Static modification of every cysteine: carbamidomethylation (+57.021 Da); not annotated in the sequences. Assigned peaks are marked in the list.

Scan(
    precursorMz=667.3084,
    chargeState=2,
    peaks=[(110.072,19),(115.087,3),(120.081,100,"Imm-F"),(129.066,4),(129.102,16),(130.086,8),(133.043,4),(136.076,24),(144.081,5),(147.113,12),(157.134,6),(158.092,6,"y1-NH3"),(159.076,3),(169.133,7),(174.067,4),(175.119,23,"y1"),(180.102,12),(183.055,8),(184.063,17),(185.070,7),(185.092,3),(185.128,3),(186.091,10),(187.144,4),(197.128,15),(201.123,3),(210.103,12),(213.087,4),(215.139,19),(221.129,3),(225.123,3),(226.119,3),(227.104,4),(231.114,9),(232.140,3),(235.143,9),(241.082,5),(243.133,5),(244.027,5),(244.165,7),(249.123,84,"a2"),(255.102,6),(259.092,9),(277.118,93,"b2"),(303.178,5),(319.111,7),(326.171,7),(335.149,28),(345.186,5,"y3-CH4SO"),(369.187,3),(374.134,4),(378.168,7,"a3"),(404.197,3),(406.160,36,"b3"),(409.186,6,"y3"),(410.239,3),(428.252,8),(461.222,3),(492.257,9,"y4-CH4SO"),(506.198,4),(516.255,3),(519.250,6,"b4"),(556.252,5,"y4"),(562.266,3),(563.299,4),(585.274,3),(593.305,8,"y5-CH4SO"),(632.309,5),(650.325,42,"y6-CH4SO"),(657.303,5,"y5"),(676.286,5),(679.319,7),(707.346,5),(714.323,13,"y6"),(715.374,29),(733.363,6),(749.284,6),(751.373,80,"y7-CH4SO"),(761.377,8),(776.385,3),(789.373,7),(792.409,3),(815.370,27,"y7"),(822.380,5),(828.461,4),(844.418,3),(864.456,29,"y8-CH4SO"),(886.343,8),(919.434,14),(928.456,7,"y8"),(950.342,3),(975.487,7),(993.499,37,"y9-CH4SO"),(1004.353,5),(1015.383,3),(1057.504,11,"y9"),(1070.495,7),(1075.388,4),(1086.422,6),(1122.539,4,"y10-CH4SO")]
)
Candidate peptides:
  FEEITGTFSM[+15.9949]R, probability 0.99
Formula: C58H88N14O20S
Theoretical neutral mass: 1332.6020 Da
Matched intensity: 54%
Backbone bonds with an ion: 8 of 10
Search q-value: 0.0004
Observed mass: 1332.602 Da
Order not shown by the fragments: F1-E2, S9-M10

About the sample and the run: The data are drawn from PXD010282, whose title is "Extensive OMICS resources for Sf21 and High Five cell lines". Species in the dataset: Spodoptera frugiperda and Trichoplusia ni. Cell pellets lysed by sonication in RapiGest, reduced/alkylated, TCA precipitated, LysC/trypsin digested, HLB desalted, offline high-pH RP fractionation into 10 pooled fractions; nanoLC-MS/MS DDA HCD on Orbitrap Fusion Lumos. Conditions of this sample: strain: Sf21; material: cells; extract: tryptic peptides, high pH reversed-phase prefractionated; method: MaxQuant Andromeda peak list, HCD FTMS. enzyme=trypsin. Where isotope peaks gave a fragment's charge, it was converted to its singly charged m/z.